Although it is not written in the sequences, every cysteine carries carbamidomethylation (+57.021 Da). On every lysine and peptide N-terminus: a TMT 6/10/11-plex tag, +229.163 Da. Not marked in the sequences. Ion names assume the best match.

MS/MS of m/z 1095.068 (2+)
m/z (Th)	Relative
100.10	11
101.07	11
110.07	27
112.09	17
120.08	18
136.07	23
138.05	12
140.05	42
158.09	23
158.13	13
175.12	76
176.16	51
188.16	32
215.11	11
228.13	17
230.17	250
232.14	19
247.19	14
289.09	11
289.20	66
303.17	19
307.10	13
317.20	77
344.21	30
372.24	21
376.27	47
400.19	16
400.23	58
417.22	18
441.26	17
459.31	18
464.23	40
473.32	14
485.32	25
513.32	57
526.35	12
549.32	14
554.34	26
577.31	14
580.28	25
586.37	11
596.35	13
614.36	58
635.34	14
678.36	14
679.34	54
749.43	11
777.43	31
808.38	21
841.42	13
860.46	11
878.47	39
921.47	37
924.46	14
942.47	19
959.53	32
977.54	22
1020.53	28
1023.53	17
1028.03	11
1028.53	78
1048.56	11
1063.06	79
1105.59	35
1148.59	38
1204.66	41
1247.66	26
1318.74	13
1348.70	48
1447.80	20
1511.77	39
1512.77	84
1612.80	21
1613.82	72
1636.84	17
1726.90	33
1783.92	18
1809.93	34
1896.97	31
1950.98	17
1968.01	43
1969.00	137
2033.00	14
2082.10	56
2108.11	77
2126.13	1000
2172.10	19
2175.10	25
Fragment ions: 101.07 (imm(Q)), 112.09 (imm(R-NH3)), 136.07 (imm(Y)), 158.09 (y(1)-NH3), 175.12 (y(1)), 215.11 (y(2)-NH3), 230.17 (cleaved tag), 232.14 (y(2)), 289.20 (a(1)), 303.17 (y(3)), 317.20 (b(1)), 400.19 (y(4)-NH3), 400.23 (b(2)-CH4SO), 417.22 (y(4)), 464.23 (b(2)), 513.32 (b(3)-CH4SO), 549.32 (a(3)), 577.31 (b(3)), 580.28 (y(5)), 614.36 (b(4)-CH4SO), 678.36 (b(4)), 679.34 (y(6)), 777.43 (b(5)-CH4SO), 808.38 (y(7)), 841.42 (b(5)), 878.47 (b(6)-CH4SO), 921.47 (y(8)), 924.46 (b(6)-H2O), 942.47 (b(6)), 977.54 (b(7)-CH4SO), 1020.53 (y(9)), 1023.53 (b(7)-H2O), 1063.06 (precursor-CH4SO²⁺), 1105.59 (b(8)-CH4SO), 1148.59 (y(10)), 1204.66 (b(9)-CH4SO), 1247.66 (y(11)), 1348.70 (y(12)), 1511.77 (y(13)), 1612.80 (y(14))
Call: SM(ox)LTYTVQVLEVYNAGR
Assignment confidence: 99%
Other contenders: none found
PTMs: oxidation on M2
Monoisotopic mass: 2188.1401 Da
From protein: Complement component C3 (NvC3-1, B9X080)
Position in protein: 1621-1637
Taxon: Nematostella vectensis
Order not shown by the fragments: none

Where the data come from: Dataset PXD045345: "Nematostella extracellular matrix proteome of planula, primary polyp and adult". Organism of origin: Nematostella vectensis. The protease here was trypsin. The peptides were measured on Q Exactive.